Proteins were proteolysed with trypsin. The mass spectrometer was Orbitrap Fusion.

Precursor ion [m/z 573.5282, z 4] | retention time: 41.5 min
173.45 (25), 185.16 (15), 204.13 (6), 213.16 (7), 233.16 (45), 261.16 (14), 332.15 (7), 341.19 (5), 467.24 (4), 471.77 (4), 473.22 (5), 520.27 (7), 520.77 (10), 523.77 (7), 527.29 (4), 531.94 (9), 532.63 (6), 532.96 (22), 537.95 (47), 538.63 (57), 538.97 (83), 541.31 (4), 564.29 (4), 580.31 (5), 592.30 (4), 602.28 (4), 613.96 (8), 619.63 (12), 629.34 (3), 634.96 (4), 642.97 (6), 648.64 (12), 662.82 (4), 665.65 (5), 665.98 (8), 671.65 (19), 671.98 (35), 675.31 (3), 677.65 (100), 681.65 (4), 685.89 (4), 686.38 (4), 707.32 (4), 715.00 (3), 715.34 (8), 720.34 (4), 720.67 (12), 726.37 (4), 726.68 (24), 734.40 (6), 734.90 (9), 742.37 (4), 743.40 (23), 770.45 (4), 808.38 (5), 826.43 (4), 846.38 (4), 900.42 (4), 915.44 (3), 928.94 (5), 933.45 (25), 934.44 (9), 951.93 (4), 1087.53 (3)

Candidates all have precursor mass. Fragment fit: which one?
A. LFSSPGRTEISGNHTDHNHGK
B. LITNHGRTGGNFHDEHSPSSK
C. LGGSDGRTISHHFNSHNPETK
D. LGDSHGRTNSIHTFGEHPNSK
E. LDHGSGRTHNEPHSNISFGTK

Candidate A: LFSSPGRTEISGNHTDHNHGK. Per candidate, the matched b and y ions number 14 for A, 1 for B, 1 for C, 3 for D and 2 for E.

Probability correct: 99%
Annotated peaks: 677.65 y19+++; 233.16 a2+; 726.68 y20+++; 261.16 b2+; 619.63 y17+++; 648.64 y18+++; 204.13 y2+; 341.19 y3+; 928.94 y17++; 808.38 y7+; 473.22 y8++; 592.30 y5+; 707.32 y6+; 602.28 y11++; 742.37 b14++